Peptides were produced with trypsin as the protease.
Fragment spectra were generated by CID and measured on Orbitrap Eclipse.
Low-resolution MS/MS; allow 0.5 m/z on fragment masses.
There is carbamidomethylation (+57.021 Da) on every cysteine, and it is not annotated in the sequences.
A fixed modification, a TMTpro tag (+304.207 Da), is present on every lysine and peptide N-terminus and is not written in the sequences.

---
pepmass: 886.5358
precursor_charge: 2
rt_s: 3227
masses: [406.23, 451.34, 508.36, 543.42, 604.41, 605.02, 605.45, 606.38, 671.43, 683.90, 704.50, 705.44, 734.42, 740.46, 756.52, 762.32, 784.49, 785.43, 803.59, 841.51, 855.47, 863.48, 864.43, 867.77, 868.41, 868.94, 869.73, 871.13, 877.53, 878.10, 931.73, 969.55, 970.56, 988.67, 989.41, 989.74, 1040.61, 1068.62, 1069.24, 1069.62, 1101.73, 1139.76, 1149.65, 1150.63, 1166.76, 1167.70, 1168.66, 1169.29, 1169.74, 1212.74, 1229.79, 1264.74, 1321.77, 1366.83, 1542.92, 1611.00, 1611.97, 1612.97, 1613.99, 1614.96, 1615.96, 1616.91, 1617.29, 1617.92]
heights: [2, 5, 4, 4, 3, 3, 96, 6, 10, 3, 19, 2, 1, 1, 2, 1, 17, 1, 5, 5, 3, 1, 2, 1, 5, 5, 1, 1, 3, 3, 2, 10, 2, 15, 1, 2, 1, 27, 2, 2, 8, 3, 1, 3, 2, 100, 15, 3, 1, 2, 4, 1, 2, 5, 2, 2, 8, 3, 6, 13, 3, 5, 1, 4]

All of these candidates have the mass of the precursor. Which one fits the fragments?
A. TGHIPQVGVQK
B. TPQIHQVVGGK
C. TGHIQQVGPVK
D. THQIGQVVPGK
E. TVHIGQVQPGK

The answer is THQIGQVVPGK, option D. How many b and y ions does each candidate match? 5 for A, 8 for B, 11 for C, 21 for D and 9 for E.

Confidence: very strong, 99%
Matched peaks:
451.34  y1
508.36  y2
543.42  b2
605.45  y3
606.38  y3+i
671.43  b3
683.90  y10^2
704.50  y4
705.44  y4+i
784.49  b4
785.43  b4+i
803.59  y5
841.51  b5
877.53  parent-H2O^2
969.55  b6
970.56  b6+i
988.67  y7
1068.62  b7
1101.73  y8
1139.76  a8
1150.63  b8-NH3
1167.70  b8
1168.66  b8+i
1229.79  y9
1264.74  b9
1321.77  b10
1366.83  y10